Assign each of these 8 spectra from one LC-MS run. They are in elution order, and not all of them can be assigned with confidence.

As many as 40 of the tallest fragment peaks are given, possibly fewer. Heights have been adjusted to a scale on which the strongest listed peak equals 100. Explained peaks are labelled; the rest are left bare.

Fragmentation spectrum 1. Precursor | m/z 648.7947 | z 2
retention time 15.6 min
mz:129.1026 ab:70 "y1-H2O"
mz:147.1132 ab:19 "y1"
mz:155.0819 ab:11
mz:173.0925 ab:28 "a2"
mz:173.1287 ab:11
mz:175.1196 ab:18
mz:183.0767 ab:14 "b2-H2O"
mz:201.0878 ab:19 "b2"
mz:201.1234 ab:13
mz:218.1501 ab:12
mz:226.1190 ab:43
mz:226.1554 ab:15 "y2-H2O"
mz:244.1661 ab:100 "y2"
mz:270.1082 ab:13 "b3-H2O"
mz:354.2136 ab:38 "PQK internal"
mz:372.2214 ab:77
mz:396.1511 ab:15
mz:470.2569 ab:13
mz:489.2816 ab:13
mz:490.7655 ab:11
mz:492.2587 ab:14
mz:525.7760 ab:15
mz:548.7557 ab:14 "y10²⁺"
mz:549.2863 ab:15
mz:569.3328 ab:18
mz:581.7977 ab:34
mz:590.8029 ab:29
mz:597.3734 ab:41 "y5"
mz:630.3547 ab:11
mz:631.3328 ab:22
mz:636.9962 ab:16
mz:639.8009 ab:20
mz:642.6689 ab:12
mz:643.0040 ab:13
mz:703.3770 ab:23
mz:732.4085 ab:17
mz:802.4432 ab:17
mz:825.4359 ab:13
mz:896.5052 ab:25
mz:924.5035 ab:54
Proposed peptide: EASSGST[Phospho]PQKPK
Estimated probability: 0.25
Runners-up: EAS[Phospho]SGSTPQKPK 0.20; EASSGS[Phospho]TPQKPK 0.15; EASS[Phospho]GSTPQKPK 0.15
The doubt is over which residue is modified.
Observed mass: 1295.575 Da

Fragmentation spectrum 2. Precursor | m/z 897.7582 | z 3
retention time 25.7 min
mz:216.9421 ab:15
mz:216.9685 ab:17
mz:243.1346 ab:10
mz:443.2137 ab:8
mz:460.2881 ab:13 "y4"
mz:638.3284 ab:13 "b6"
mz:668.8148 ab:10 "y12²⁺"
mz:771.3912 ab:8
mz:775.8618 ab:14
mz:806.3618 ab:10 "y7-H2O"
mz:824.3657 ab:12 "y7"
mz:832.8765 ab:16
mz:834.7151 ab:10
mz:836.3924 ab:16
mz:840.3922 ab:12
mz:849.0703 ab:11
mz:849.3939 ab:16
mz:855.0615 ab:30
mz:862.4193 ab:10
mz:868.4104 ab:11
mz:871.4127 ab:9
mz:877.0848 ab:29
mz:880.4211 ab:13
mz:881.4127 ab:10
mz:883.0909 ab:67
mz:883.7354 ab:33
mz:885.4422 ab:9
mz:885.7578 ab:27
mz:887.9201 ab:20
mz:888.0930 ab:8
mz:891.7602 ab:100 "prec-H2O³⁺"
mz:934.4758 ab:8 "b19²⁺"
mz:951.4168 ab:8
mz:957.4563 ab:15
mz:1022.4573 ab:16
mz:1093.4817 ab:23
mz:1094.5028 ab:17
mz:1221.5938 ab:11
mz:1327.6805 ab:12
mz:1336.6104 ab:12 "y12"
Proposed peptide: ATPRPDSNSLASSAPATKDNPDGKQK and a calcium ion in place of two protons (+37.947 Da), position not fixed by the fragments
Estimated probability: 0.40
Observed mass: 2690.253 Da

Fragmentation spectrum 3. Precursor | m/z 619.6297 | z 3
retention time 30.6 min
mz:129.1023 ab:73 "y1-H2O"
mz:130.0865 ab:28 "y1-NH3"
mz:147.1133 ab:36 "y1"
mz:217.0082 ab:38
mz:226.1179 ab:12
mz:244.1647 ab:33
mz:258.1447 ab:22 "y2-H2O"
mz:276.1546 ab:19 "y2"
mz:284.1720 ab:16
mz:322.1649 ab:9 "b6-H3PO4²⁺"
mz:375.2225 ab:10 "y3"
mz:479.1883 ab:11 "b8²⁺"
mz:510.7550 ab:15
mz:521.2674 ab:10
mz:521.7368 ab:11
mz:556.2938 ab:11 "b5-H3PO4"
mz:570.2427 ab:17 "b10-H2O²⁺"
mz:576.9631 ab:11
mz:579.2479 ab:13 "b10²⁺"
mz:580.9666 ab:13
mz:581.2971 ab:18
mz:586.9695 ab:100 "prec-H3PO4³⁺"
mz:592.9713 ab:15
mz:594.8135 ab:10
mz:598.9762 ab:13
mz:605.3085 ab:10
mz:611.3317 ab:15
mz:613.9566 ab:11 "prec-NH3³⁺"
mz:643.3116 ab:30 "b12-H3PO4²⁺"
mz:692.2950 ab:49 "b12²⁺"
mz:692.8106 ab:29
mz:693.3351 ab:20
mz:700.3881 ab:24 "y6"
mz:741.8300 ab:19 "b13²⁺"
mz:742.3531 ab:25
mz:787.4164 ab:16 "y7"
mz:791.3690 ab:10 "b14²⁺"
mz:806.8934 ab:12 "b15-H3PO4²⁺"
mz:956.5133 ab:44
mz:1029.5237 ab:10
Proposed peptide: SSRRS[Phospho]SSELSPEVVEK
Estimated probability: 0.30
Runners-up: SSRRSS[Phospho]SELSPEVVEK 0.30; SS[Phospho]RRSSSELSPEVVEK 0.25; S[Phospho]SRRSSSELSPEVVEK 0.05
The doubt is over which residue is modified.
Protein's organism: Mus musculus; Observed mass: 1855.867 Da

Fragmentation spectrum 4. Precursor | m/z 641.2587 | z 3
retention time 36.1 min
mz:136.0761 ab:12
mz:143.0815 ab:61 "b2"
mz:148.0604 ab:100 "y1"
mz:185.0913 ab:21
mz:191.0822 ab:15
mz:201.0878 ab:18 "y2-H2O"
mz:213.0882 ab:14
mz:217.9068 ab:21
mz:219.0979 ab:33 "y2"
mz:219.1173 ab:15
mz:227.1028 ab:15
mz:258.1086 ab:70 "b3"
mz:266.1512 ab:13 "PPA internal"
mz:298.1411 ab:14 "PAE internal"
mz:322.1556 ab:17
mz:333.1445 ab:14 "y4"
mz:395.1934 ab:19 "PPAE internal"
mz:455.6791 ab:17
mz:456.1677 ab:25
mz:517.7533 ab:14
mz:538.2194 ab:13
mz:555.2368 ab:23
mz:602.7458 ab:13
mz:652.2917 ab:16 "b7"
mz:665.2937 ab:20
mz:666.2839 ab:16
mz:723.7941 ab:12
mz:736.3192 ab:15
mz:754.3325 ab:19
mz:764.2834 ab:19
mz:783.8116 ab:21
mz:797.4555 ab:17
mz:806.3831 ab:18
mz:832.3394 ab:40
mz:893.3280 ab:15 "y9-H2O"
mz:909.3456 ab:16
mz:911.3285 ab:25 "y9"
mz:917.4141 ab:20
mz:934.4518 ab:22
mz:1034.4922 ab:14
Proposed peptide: AADPPAENSSAPEAEQGGAE and an aluminium ion in place of three protons (+23.958 Da), position not fixed by the fragments
Estimated probability: 0.40
Observed mass: 1920.754 Da

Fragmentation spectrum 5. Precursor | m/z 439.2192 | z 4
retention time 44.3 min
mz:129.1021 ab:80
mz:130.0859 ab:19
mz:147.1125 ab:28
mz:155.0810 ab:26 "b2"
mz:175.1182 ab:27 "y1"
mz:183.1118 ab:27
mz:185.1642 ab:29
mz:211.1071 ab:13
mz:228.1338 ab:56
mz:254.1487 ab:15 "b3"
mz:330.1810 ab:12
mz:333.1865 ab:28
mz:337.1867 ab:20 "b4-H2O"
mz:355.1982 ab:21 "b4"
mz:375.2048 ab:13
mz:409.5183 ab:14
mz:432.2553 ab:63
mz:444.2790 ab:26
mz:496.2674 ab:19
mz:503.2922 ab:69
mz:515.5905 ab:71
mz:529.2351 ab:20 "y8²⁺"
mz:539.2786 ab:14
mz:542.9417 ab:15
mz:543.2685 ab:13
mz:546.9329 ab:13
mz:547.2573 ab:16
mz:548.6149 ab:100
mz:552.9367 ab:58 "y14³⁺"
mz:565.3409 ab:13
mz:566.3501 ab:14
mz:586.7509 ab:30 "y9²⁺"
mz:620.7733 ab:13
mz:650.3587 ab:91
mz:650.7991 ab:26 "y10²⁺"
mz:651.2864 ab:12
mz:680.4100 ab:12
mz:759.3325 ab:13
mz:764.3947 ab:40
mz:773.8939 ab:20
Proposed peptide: PGVTVKDVNQQEFVR with a calcium ion in place of two protons (+37.947 Da) (unlocalised)
Estimated probability: 0.90
Protein's organism: Mus musculus; Observed mass: 1752.848 Da

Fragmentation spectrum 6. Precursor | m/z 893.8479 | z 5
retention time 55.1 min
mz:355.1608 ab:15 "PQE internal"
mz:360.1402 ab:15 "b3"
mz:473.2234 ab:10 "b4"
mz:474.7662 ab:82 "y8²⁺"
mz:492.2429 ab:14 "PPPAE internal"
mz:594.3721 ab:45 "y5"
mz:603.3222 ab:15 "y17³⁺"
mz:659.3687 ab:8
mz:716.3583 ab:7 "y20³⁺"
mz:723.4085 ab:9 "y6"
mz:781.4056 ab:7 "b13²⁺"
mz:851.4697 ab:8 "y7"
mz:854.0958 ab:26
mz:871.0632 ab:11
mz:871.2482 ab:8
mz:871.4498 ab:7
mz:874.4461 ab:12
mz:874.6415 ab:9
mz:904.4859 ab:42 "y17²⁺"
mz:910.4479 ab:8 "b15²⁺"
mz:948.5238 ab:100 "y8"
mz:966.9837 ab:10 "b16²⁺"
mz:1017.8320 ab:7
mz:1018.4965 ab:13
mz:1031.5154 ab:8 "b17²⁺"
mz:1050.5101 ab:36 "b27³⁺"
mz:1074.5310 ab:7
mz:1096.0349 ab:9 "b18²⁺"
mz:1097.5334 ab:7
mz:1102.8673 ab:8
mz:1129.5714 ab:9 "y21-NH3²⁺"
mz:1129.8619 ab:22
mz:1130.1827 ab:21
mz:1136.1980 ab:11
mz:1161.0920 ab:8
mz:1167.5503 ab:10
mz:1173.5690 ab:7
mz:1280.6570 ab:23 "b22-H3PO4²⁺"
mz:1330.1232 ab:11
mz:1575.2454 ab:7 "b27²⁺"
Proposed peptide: TEELKPQVEEKHLEELEEKS[Phospho]ATPPPAEPASLPQEPPKPR
Estimated probability: 0.45
Runners-up: TEELKPQVEEKHLEELEEKSAT[Phospho]PPPAEPASLPQEPPKPR 0.40
The doubt is over which residue is modified.
Protein's organism: Mus musculus; Observed mass: 4464.203 Da

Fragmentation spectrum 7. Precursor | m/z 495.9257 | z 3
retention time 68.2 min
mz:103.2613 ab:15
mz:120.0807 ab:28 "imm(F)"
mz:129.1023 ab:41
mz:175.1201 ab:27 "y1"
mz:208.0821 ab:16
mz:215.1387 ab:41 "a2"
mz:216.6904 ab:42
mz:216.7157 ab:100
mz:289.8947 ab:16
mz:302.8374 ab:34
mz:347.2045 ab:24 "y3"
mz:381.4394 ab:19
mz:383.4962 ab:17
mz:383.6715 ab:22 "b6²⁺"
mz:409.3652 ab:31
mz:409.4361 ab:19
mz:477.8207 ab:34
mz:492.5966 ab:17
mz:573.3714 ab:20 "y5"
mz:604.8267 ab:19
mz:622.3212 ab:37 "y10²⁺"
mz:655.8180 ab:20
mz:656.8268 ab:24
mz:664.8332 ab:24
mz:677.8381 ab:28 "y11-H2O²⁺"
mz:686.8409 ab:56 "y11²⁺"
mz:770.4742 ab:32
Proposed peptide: IEEIKDFLLTAR with a calcium ion in place of two protons (+37.947 Da) (unlocalised)
Estimated probability: 0.90
Protein's organism: Mus musculus; Observed mass: 1484.755 Da

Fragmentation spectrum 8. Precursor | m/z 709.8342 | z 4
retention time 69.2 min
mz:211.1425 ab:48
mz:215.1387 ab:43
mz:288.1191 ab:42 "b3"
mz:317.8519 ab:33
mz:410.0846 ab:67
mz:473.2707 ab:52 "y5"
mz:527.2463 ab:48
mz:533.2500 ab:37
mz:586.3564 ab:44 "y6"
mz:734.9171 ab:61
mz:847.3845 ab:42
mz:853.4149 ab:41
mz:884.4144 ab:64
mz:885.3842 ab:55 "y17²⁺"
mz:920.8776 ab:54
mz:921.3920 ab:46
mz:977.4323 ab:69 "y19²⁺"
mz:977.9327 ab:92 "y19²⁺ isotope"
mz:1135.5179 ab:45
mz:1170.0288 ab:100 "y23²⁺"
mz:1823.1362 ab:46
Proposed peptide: SAEPLANTVLASETEEEGNAQALGPTAK + a calcium ion in place of two protons (+37.947 Da) (site open)
Estimated probability: 0.40
Observed mass: 2835.308 Da

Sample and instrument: The biological source of the sample is Mus musculus. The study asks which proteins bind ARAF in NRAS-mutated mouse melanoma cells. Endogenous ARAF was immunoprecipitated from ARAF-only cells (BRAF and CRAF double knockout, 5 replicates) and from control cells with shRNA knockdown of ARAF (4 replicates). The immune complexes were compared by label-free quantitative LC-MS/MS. Conditions of this sample: strain: NRAS-mutated mouse melanoma cells; material: cultured melanoma cells; medium: HAM F-12 with 10% fetal bovine serum; extract: anti-ARAF immunoprecipitation, on-bead tryptic digest. Digestion protease: trypsin. Mass spectrometer Q Exactive HF-X, fragmentation HCD.